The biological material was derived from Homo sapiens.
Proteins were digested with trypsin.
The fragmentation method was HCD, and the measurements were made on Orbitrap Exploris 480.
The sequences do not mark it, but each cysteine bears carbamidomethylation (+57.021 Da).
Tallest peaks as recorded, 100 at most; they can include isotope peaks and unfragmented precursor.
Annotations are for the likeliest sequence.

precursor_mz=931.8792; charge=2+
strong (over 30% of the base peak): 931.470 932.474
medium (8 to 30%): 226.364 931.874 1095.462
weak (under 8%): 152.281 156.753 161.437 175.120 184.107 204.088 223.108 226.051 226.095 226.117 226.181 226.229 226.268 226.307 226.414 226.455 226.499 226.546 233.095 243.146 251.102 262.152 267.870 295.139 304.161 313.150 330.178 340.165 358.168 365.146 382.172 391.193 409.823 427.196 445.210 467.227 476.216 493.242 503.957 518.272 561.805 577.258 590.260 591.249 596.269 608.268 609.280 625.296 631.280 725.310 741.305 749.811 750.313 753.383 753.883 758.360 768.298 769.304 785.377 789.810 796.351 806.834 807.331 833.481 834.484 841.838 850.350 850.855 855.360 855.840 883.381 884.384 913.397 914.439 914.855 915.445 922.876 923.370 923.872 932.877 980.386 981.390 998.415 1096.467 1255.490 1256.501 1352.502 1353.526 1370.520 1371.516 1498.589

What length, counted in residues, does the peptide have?
The peptide is 15 residues long.

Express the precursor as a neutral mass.
Mass (neutral) 1861.744 Da, computed as (m/z − 1.00728) × 2.

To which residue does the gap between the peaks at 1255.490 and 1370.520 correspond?
The observed gap, 115.030, agrees with the residue mass of aspartate (D), 115.027.

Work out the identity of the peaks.
1095.462  y9
1255.490  y10
1370.520  y11
923.370  prec-NH3++
1371.516  y11 M+1
1096.467  y9 M+1
806.834  y13++
883.381  y7
922.876  prec-H2O++
768.298  b6
749.811  y12++
608.268  b5
1256.501  y10 M+1
175.120  y1
807.331  y13++ M+1
923.872  prec-NH3++ M+1
243.146  NK internal
750.313  y12++ M+1
850.350  y14++
980.386  b8
596.269  y4
850.855  y14++ M+1
796.351  y6
725.310  y5
493.242  b4
591.249  b5-NH3
884.384  y7 M+1
467.227  y3
590.260  b5-H2O
998.415  y8
841.838  y14-NH3++
476.216  b4-NH3
365.146  b3
981.390  b8 M+1
769.304  b6 M+1
330.178  SNK internal
304.161  y2
223.108  a2
1352.502  y11-H2O
741.305  y12-NH3++
251.102  b2
233.095  b2-H2O

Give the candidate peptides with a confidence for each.
YSNKDCPDSAEEYER
Match confidence: 99%
Could also be: none found

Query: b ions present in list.
b2, b3, b4, b5, b6 and b8.